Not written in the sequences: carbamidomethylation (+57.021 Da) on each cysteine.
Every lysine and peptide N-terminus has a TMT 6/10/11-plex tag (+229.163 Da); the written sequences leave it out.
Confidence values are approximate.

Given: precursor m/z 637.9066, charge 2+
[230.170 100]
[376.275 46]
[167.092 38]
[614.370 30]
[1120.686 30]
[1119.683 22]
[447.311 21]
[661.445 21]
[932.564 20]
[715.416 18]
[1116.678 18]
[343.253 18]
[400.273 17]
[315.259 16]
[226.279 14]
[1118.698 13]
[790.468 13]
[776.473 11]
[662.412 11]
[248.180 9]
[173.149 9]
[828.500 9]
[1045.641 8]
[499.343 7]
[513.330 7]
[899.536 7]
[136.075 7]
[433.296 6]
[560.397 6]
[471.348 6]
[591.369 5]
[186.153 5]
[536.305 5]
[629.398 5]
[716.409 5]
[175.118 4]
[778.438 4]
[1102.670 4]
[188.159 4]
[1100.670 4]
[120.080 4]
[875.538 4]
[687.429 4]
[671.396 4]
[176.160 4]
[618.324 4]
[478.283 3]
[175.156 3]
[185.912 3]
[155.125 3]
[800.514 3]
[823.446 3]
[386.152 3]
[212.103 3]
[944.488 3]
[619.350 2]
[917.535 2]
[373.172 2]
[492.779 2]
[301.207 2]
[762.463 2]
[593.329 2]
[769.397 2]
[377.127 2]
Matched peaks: 376.275 is y1, 447.311 is y2, 560.397 is y3, 661.445 is y4, 776.473 is y5, 875.538 is y6, 932.564 is y7, 343.253 is b1, 400.273 is b2, 499.343 is b3, 614.370 is b4, 715.416 is b5, 828.500 is b6, 899.536 is b7, 315.259 is a1, 471.348 is a3, 629.398 is p-17^2, 373.172 is int(GVDT), 230.170 is whole tag
Best candidate: LGVDTIAK (high)
Modified residues: only the fixed ones
Elemental formula: C52[13C]8H105N11[15N]2O16
Explained intensity: 54%
Bonds covered: 7 of 7
Protein: UBX domain-containing protein 6 (UBXN6, Q9BZV1)
Residues: 173-180
Precursor neutral mass: 1273.799 Da

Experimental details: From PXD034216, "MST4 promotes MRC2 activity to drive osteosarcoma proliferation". Sample from Homo sapiens. Protease used: trypsin. Instrument: Orbitrap Fusion, HCD.